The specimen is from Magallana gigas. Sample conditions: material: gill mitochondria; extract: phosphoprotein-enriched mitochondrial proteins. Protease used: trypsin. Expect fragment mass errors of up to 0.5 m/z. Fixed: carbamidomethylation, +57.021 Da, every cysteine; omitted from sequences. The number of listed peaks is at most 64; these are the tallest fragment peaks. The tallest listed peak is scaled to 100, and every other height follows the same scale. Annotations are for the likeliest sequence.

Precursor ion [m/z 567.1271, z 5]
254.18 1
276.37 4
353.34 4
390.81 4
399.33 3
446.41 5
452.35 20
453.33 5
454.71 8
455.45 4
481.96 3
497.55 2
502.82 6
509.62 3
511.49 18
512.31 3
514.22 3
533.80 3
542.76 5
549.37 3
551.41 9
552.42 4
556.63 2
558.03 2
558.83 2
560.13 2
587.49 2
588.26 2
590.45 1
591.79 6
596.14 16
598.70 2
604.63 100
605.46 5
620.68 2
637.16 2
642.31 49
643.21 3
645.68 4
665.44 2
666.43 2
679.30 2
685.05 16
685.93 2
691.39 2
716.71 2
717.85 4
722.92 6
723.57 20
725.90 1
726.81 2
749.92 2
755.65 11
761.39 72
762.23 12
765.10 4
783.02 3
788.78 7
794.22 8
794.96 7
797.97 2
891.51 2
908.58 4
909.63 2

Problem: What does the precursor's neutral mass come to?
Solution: That works out to 2830.599 Da: (m/z − 1.00728) × 5.

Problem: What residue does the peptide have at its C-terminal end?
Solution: That is arginine (R).

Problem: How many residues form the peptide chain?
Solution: It contains 24 residues.

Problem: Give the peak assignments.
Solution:
604.63  y15³⁺
642.31  y16³⁺ +I
685.05  y17³⁺ +Q
723.57  y18³⁺ +D
761.39  y19³⁺ +N
794.22  y20³⁺ +V
353.34  b3 +RPV
452.35  b4 +V
551.41  b5 +V
665.44  b6 +N
908.58  b8 +DQ
454.71  b8²⁺
511.49  b9²⁺ +I
453.33  b4+i
552.42  b5+i
909.63  b8+i

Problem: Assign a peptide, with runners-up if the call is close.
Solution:
1) RPVVVNDQIVIRPIMILALTYDHR - 99%